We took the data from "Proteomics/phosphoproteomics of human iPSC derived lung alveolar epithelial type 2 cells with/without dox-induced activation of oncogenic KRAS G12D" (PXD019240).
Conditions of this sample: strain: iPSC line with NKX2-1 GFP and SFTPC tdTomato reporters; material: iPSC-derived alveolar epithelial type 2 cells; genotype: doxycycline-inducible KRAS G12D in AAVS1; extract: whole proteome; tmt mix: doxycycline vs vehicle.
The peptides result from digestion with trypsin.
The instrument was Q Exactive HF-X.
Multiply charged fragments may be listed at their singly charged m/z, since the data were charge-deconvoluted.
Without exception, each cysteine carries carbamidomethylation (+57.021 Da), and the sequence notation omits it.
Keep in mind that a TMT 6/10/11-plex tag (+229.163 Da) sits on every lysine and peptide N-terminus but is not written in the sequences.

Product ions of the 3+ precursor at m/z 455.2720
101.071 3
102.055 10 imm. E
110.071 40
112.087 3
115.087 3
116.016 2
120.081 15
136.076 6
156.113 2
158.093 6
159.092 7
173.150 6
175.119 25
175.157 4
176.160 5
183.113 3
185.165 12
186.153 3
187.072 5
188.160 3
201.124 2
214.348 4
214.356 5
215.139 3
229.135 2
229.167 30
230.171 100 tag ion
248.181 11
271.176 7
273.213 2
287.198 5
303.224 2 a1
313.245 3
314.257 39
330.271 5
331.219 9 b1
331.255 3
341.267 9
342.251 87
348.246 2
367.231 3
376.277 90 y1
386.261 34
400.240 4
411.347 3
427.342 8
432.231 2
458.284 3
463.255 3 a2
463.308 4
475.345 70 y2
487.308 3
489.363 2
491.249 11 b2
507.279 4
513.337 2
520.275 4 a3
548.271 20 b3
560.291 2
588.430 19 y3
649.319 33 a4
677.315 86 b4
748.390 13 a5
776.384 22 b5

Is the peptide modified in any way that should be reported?
Modifications to report: none.

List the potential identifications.
TCGEVIVK (prob. 99%)

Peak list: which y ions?
y1, y2 and y3.

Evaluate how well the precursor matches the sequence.
m/z calculated: 455.2722. Resulting error: -0.4 ppm.

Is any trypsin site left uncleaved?
Count: 0.